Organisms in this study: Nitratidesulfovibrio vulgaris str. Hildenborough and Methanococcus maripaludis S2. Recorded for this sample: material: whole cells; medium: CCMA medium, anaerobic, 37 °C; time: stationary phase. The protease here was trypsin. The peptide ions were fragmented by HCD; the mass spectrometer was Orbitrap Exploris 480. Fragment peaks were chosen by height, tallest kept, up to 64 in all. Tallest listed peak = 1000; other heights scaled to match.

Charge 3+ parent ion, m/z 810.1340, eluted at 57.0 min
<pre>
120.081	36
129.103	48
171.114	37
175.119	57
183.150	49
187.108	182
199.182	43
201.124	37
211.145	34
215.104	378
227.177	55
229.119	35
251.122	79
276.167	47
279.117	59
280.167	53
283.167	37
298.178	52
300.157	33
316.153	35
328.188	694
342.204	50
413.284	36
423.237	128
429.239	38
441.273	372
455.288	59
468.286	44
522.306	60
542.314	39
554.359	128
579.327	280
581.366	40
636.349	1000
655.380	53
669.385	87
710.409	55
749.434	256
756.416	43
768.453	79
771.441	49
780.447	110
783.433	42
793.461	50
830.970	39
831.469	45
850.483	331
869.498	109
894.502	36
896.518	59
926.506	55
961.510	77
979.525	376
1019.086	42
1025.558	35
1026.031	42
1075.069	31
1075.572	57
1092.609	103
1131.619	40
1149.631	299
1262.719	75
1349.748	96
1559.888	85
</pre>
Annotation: 175.119 (y1), 276.167 (y2), 423.237 (y3), 522.306 (y4), 579.327 (y5), 636.349 (y6), 749.434 (y7), 850.483 (y8), 979.525 (y9), 1092.609 (y10), 1149.631 (y11), 1262.719 (y12), 1349.748 (y13), 1559.888 (y15), 780.447 (y15 2+), 830.970 (y16 2+), 215.104 (b2), 328.188 (b3), 441.273 (b4), 554.359 (b5), 669.385 (b6), 768.453 (b7), 869.498 (b8), 961.510 (y9-H2O), 1131.619 (y11-H2O), 771.441 (y15-H2O 2+), 187.108 (a2), 171.114 (LG internal), 183.150 (PL-CO internal), 199.182 (LL-CO internal), 201.124 (VT internal), 211.145 (PL internal), 227.177 (LL internal), 229.119 (LD internal), 280.167 (VTP-H2O internal), 298.178 (VTP internal), 300.157 (GIE internal), 316.153 (DVT internal), 342.204 (LLD internal), 429.239 (LDVT internal), 455.288 (LLLD internal), 468.286 (PLSLG internal), 581.366 (PLSLGI internal), 120.081 (immonium F), 831.469 (y16 2+ iso1)
Best candidate: DVLLLDVTPLSLGIETLGGVFTR
Probability: 0.99
Competing matches: nothing close
Modifications: none | Chemical formula: C111H186N26O34 | Calculated monoisotopic mass: 2427.3625 Da | Matched intensity: 88% | Backbone bonds with an ion: 20 of 22 | Protein match: Chaperone protein DnaK (dnaK, Q72DW8) | Protein positions: 383-405 | Measured neutral mass: 2427.380 Da | Residues whose order the peaks leave open: D1-V2, P9-L10